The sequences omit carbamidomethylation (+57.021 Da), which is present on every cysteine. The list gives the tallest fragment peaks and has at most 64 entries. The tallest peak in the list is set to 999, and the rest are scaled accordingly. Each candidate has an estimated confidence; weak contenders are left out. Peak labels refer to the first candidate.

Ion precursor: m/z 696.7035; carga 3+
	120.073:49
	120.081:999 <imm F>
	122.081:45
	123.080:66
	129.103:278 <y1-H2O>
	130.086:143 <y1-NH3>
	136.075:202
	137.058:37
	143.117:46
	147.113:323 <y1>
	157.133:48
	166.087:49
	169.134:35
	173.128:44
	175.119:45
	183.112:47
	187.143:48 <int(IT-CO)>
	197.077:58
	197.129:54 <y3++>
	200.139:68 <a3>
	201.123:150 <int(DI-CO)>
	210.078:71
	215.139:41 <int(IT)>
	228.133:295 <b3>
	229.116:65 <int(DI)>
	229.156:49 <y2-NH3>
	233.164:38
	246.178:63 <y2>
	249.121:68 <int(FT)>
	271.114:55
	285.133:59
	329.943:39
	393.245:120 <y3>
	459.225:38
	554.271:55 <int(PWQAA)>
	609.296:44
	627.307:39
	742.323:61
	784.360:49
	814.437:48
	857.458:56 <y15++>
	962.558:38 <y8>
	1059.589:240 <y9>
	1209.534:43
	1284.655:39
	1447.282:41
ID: GGLFTDITSHPWQAAIFVK (prob. 0.90)
Elemental formula: C99H146N24O26 | Theoretical neutral mass: 2087.0840 Da | Error: +2.2 ppm | Backbone bonds with an ion: 7 of 18 | Neutral mass: 2087.089 Da

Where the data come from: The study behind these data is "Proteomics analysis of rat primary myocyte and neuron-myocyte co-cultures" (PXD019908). Sample: Rattus norvegicus. Sample conditions: material: neonatal cardiomyocyte and sympathetic neuron co-culture cells; treatment: co-culture with sympathetic stellate neurons. The sample was digested using trypsin. Acquired on Q Exactive.